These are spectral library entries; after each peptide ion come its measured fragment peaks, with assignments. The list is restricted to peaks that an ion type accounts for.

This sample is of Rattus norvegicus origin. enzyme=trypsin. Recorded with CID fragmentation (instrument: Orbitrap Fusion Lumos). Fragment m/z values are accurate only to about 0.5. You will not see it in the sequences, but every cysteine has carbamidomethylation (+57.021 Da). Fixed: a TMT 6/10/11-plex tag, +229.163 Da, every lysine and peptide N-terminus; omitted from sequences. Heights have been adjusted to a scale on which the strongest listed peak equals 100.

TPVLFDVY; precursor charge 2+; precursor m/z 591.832
263.11 12 y2-H2O
396.15 13 y3
509.25 26 b3-H2O
527.34 16 b3
582.78 40 prec-H2O(2+)
640.40 28 b4
787.41 43 b5
902.50 100 b6
903.48 7 b6 M+1
1001.54 27 b7
ID confidence: 0.99

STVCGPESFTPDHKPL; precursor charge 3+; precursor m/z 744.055
468.37 16 y6(2+)
517.27 11 b3
586.29 6 y3
588.88 6 b9-H2O(2+)
626.95 5 y9-H2O(2+)
635.86 9 y9(2+)
648.39 12 b10(2+)
668.01 100 b14(3+)
677.38 13 b4
723.42 17 y4
734.35 12 b5
735.26 6 b5 M+1
738.03 19 prec-H2O(3+)
822.84 8 b13(2+)
935.57 40 y6
936.59 8 y6 M+1
960.43 15 b7
1001.66 9 b14(2+)
1029.49 8 b8-H2O
1036.63 18 y7
1047.55 8 b8
1194.62 6 b9
1295.64 14 b10
1507.75 6 b12
ID confidence: 0.99